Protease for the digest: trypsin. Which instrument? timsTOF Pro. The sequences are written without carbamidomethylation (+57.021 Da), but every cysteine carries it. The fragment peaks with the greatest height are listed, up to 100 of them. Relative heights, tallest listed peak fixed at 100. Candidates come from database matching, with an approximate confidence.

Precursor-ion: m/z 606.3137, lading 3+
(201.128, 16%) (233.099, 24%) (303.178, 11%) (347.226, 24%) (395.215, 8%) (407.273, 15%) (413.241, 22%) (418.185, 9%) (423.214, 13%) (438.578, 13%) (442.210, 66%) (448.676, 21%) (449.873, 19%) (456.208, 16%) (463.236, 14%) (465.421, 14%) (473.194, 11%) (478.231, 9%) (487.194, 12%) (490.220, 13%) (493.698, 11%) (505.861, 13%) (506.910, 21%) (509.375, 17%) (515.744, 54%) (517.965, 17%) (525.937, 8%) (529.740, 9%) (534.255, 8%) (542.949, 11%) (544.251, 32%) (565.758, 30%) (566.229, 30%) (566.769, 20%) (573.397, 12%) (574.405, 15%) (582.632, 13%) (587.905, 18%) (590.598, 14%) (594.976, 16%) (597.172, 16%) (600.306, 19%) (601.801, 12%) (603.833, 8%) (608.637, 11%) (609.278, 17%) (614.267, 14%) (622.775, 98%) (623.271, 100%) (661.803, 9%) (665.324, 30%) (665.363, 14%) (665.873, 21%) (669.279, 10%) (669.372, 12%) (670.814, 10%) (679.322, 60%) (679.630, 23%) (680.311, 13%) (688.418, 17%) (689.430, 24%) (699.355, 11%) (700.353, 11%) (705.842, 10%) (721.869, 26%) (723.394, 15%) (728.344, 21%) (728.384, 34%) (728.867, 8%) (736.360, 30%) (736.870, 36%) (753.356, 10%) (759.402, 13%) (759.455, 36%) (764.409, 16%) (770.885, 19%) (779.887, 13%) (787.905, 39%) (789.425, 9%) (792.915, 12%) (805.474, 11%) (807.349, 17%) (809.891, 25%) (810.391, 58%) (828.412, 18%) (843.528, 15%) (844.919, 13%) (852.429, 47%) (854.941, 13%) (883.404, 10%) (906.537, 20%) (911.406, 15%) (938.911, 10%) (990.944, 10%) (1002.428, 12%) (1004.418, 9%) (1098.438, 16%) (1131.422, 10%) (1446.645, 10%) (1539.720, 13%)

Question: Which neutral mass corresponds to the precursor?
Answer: The value is 1815.919 Da, the product of (m/z − 1.00728) and 3.

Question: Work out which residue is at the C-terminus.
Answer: Lysine (K)

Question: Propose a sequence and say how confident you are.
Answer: LEMDREHFADLLLSK
How sure: near certain, 99%
Also possible: nothing close

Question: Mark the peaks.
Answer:
- 347.226: y3
- 413.241: ADLL internal
- 423.214: REH internal
- 456.208: b7²⁺
- 529.740: b8²⁺
- 573.397: y5
- 600.306: precursor-H2O³⁺
- 614.267: b10-NH3²⁺
- 622.775: b10²⁺
- 623.271: b10²⁺ iso1
- 679.322: b11²⁺
- 688.418: y6
- 759.455: y7
- 787.905: y13²⁺
- 852.429: y14²⁺
- 906.537: y8
- 911.406: b7

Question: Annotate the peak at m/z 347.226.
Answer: mz=347.226; ion=y3; description=the last 3 residues (LSK), charge 1+